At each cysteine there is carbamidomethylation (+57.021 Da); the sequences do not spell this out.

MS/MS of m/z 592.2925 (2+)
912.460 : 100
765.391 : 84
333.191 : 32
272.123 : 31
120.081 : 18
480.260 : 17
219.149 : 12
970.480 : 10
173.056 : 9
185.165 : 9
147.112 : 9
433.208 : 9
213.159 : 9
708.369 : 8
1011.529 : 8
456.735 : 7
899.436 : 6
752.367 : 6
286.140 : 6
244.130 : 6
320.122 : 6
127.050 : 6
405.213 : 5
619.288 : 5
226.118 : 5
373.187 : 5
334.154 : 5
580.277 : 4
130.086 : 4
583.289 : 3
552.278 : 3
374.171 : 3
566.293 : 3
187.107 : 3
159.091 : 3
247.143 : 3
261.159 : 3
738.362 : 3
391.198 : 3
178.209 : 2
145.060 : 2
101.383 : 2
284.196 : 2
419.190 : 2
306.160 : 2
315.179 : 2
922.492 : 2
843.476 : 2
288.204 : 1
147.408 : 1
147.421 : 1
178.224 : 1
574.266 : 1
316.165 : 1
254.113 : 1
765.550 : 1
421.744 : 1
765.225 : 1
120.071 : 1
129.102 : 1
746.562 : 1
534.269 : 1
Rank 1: GDVFGDIFWK
ID confidence: very strong, 99%
Formula: C58H78N12O15 | Monoisotopic mass: 1182.5710 Da | Precursor error: -0.4 ppm | Matched intensity: 78% | Backbone bonds with an ion: 7 of 9 | Measured neutral mass: 1182.570 Da | Stretches of unproven order: G1-D2, D6-I7
Ion assignments:
120.081: immonium F
129.102: y1-H2O+
130.086: y1-NH3+
145.060: a2+
147.112: y1+
159.091: immonium W
173.056: b2+
219.149: int VF-CO
244.130: a3+
247.143: int VF
254.113: b3-H2O+
261.159: int IF
272.123: b3+
286.140: int GDI
306.160: int FW-CO
315.179: y2-H2O+
316.165: y2-NH3+
320.122: int FGD
333.191: y2+
334.154: int FW
391.198: a4+
419.190: b4+
433.208: int FGDI
456.735: y7++
480.260: y3+
583.289: parent-H2O++
708.369: y5+
765.391: y6+
912.460: y7+
1011.529: y8+

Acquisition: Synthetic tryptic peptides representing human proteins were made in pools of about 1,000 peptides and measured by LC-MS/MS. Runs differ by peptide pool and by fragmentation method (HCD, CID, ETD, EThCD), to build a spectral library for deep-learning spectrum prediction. Sample conditions: run type: standard; material: synthetic tryptic peptide pool. The measurements used Orbitrap Fusion ETD as the mass spectrometer and HCD for fragmentation. Sample: chemically synthesised peptides.